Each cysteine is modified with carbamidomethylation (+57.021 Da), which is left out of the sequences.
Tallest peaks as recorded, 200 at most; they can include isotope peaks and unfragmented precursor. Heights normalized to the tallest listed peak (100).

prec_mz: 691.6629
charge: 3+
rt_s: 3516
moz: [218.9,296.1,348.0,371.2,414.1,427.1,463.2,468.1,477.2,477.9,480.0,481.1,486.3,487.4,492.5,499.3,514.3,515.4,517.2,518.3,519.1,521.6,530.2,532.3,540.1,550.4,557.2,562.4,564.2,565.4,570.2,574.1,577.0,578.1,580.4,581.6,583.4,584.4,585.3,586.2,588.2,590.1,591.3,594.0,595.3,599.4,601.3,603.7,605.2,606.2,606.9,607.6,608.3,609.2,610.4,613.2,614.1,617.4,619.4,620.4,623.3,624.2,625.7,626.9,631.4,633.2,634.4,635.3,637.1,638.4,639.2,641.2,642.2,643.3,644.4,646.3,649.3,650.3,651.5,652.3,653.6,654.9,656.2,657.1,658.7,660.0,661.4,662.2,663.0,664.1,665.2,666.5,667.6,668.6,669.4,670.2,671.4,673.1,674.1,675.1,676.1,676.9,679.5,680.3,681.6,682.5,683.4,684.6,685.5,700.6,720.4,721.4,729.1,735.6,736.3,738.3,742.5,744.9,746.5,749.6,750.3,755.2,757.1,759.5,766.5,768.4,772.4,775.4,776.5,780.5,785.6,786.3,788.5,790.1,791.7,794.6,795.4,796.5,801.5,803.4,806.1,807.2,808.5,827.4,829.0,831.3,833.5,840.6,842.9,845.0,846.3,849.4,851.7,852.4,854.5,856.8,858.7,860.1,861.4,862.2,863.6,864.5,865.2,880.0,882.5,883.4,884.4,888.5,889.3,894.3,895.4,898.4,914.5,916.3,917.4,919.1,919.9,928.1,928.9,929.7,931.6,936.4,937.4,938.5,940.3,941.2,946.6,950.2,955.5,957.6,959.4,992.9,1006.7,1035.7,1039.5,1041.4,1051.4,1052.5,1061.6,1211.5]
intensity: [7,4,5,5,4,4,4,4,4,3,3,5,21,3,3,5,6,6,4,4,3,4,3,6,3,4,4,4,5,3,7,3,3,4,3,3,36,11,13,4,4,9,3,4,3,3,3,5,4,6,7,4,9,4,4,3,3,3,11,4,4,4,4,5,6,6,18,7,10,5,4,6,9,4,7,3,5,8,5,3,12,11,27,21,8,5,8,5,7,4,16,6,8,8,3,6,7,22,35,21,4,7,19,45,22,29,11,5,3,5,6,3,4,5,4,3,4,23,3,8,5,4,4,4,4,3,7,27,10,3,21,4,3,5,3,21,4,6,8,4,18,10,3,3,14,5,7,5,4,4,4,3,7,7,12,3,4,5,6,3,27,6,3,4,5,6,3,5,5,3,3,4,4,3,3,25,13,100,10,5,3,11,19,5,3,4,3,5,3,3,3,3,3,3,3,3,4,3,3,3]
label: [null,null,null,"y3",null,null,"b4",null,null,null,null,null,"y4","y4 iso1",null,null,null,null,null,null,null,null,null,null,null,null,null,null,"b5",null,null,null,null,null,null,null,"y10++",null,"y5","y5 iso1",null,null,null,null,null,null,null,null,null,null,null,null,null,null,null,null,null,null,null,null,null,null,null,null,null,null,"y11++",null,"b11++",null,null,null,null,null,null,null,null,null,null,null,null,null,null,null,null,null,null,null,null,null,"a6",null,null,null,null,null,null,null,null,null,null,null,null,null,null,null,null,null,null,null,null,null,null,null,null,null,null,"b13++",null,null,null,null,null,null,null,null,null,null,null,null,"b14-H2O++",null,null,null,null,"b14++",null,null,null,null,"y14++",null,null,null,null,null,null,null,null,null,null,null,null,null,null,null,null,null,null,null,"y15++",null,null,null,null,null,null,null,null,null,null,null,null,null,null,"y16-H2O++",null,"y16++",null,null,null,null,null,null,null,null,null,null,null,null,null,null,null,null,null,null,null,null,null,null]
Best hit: AFEDTEITHIDDTVDPVR
Match confidence: 0.99
Modified residues: none; Calculated mass: 2071.9698 Da; Error: -1.4 ppm; Backbone bonds with an ion: 10 of 17

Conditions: The protease used was trypsin. Fragmentation: CID. Fragment m/z values are accurate only to about 0.5.